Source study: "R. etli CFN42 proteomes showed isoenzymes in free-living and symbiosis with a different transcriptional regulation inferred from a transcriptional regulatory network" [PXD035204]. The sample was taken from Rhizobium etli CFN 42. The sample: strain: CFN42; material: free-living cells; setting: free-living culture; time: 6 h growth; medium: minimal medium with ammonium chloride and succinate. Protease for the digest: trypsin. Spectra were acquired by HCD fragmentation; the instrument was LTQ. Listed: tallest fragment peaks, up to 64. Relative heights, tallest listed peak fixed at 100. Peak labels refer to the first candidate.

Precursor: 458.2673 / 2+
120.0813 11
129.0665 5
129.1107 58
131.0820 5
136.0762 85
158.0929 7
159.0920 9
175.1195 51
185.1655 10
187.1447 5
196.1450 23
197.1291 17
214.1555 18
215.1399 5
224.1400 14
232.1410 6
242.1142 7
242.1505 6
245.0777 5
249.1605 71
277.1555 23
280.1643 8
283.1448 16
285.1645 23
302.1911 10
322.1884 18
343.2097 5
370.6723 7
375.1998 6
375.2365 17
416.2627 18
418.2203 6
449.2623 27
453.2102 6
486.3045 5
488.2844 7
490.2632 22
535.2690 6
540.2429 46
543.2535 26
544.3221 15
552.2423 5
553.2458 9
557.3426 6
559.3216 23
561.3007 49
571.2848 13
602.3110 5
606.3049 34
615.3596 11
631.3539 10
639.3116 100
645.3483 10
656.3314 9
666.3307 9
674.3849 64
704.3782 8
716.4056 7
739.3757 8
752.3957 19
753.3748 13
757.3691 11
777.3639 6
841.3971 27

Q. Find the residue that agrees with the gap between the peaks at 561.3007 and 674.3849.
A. It works out to 113.0842, which fits leucine or isoleucine (L/I) (residue mass 113.0841).

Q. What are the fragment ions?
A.
158.0929,y1-NH3
175.1195,y1
214.1555,a2
224.1400,b2-H2O
242.1505,b2
375.2365,y3
449.2623,prec-H2O++
490.2632,y4
561.3007,y5
674.3849,y6

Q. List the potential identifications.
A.
1. QIIADVTR (99%)

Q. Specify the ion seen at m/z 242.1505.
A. The peak at m/z 242.1505 is the ion b2, which here means the first 2 residues (QI), charge 1+.

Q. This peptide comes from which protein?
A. Protein-export protein SecB (secB, Q2KE96), residues 117 to 124.

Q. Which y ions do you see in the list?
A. y1, y3, y4, y5 and y6.

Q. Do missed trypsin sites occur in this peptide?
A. The peptide contains none.